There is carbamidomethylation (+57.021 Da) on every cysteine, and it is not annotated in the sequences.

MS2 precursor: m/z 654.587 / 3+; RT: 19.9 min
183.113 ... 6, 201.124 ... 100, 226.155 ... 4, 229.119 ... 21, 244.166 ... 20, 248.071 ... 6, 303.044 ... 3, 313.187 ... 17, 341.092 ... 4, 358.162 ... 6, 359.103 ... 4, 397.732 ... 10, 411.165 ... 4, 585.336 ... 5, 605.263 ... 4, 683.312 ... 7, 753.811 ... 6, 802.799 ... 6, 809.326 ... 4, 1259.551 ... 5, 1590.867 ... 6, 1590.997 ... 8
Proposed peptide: DLESCSDDDNQGSKS[+79.9663]PK [strong, 90%]
Modifications: phosphorylation on S15
Monoisotopic mass: 1960.7357 Da
Explained intensity: 81%
Bond coverage: 5 of 16
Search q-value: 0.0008
From protein: G patch domain-containing protein 4 (GPATCH4, Q5T3I0)
Position in protein: 125-141
Taxon: Homo sapiens
Measured neutral mass: 1960.739 Da
Fragment ions:
244.166 → y_2
411.165 → y_3
683.312 → y_6
802.799 → y_14 2+
229.119 → b_2
358.162 → b_3
226.155 → y_2-H2O
313.187 → y_3-H3PO4
585.336 → y_6-H3PO4
1259.551 → y_12-H3PO4
753.811 → y_14-H3PO4 2+
201.124 → a_2
248.071 → SC internal

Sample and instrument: The sample was obtained from Homo sapiens. Sample conditions: strain: U2OS; material: cells; genotype: stable HA-RelA expression; treatment: vehicle (DMSO); dose: 0.1% DMSO; time: 120 min; medium: DMEM with 10% FBS; extract: anti-HA RelA immunoprecipitation, TiO2 phosphopeptide enrichment. Digestion protease: trypsin. Tandem mass spectra were obtained on Q Exactive HF by means of HCD fragmentation.